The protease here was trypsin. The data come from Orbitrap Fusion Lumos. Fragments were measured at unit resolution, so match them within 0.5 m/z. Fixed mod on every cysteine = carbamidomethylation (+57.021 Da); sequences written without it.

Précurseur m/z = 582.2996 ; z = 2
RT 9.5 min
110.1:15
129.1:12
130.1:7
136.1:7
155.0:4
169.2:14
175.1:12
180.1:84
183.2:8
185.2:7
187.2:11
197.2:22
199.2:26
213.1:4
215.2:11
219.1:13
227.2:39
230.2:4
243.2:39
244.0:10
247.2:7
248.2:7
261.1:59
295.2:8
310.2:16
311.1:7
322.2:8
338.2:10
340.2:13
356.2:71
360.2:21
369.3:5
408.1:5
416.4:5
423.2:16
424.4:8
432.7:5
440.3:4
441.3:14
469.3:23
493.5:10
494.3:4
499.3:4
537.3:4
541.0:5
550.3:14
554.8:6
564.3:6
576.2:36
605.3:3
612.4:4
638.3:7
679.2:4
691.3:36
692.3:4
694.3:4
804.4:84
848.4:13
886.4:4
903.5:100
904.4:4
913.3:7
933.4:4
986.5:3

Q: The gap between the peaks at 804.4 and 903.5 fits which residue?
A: Delta = 99.1; match: valine (V) (residue mass 99.1).

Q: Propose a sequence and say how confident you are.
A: IM(+15.99)VLDCQLR
Probability correct: 99%

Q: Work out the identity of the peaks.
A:
903.5  y7
804.4  y6
261.1  b2
243.2  b2-H2O
576.2  y4
691.3  y5
360.2  b3
848.4  a7
175.1  y1
904.4  y7 iso1
692.3  y5 iso1
886.4  y7-NH3